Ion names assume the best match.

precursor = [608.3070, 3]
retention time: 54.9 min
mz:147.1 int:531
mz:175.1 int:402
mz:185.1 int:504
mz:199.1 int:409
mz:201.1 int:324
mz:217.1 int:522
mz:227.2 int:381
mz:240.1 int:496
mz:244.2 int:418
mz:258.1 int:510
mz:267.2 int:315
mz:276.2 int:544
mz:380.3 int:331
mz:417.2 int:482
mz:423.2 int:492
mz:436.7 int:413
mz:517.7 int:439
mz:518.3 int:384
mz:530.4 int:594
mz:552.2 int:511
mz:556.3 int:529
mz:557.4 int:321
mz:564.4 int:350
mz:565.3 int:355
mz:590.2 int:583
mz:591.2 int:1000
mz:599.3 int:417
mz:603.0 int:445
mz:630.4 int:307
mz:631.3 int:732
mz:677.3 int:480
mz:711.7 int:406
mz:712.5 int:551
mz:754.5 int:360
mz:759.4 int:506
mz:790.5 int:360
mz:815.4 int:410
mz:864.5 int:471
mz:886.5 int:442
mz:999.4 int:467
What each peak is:
147.1: y1
276.2: y2
518.3: y4
631.3: y5
759.4: y6
436.7: y7(2+)
630.4: y10(2+)
711.7: y11(2+)
201.1: b3(2+)
564.4: b4
217.1: a2
Rank 1: EDK[+27.9949]YEEEIKLLEEK
Posterior probability: 55%
Runners-up: [+27.9949]-EDKYEEEIKLLEEK, probability 30%
Same sequence; the site is what is uncertain.
Species: Homo sapiens

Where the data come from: The biological source of the sample is Homo sapiens. Experimental condition: material: skeletal muscle biopsy; clinical group: healthy (no neuromuscular disorder); extract: whole tissue protein lysate, tryptic digest. The proteins had been digested by trypsin. The peptide ions were fragmented by HCD; the mass spectrometer was Orbitrap Fusion Lumos. Fragments were measured at unit resolution, so match them within 0.5 m/z.